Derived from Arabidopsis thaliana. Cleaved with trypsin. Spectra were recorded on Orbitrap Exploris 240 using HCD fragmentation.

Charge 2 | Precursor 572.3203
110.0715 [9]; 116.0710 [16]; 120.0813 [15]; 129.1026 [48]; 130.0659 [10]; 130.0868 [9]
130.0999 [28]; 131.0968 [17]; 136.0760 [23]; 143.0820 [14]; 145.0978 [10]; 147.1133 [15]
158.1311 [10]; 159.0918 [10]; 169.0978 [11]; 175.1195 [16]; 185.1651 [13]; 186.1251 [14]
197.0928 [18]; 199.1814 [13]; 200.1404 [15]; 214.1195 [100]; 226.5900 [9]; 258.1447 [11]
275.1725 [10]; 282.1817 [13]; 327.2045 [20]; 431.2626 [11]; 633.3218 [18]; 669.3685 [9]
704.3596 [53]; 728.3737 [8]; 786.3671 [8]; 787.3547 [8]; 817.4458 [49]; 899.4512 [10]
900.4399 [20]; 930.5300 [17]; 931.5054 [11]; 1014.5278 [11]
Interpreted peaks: 147.11 [y1] | 275.17 [y2] | 431.26 [y4] | 633.32 [y6] | 704.36 [y7] | 817.45 [y8] | 930.53 [y9] | 214.12 [b2] | 327.20 [b3] | 129.10 [y1-H2O] | 130.09 [y1-NH3] | 258.14 [y2-NH3] | 197.09 [b2-NH3] | 186.13 [a2]
Matches:
- VNILASDGVQK: near certain
PTMs: none; Theoretical neutral mass: 1142.6295 Da; Share of listed intensity explained: 54%; Cleavages seen: 7 of 10; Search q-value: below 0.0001; Order taken from the database: V1-N2, S6-D7, G8-V9